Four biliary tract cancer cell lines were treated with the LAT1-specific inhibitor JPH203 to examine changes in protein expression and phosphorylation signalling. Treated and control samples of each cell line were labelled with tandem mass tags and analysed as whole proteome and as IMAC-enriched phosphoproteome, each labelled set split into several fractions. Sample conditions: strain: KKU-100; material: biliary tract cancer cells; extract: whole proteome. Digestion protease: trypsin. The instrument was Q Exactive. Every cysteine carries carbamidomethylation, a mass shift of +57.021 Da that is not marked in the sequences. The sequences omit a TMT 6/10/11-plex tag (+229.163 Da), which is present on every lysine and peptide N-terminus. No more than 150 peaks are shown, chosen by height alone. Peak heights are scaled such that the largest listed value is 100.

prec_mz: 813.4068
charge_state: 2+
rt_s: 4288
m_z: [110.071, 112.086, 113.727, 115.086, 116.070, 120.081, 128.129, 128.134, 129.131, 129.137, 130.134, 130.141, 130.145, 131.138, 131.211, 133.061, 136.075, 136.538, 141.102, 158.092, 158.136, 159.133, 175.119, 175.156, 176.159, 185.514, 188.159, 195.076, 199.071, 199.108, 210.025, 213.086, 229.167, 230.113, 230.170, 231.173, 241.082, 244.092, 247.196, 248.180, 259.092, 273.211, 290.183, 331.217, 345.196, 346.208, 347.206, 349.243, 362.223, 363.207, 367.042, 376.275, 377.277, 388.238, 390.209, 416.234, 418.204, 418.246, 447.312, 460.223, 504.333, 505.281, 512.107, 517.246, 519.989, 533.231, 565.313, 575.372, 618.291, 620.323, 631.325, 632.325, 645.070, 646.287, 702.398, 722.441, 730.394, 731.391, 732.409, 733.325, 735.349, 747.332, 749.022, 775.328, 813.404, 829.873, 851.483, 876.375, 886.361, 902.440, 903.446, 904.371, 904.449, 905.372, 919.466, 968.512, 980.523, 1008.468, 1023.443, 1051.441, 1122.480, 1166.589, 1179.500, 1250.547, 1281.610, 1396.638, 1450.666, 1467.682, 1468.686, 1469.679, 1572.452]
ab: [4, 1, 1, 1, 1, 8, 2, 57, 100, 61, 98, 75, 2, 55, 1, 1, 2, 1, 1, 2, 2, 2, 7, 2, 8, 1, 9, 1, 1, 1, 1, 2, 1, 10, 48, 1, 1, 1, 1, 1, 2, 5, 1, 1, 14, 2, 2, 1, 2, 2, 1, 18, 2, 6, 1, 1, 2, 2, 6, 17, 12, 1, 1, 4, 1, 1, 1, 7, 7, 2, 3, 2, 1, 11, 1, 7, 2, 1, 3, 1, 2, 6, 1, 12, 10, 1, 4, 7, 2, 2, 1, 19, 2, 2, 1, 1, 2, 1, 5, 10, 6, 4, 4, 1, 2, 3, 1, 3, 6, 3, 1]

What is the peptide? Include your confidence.
DDGEEEFAGAK, 0.99

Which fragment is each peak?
[(129.131, "tag reporter"), (130.134, "tag reporter"), (130.141, "tag reporter"), (129.137, "tag reporter"), (128.134, "tag reporter"), (131.138, "tag reporter"), (230.170, "intact tag"), (904.371, "b6"), (376.275, "y1"), (460.223, "b2"), (345.196, "b1"), (504.333, "y3"), (775.328, "b5"), (646.287, "b4"), (813.404, "precursor^2"), (1051.441, "b7"), (120.081, "F immonium"), (722.441, "y5"), (575.372, "y4"), (618.291, "a4"), (876.375, "a6"), (1122.480, "b8"), (747.332, "a5"), (447.312, "y2"), (1023.443, "a7"), (851.483, "y6"), (1179.500, "b9"), (517.246, "b3"), (1166.589, "y9"), (1281.610, "y10"), (980.523, "y7"), (130.145, "tag reporter"), (259.092, "int EE"), (905.372, "b6 isotope"), (128.129, "tag reporter"), (377.277, "y1 isotope"), (886.361, "b6-18"), (1250.547, "b10"), (231.173, "intact tag isotope"), (241.082, "int EE-18")]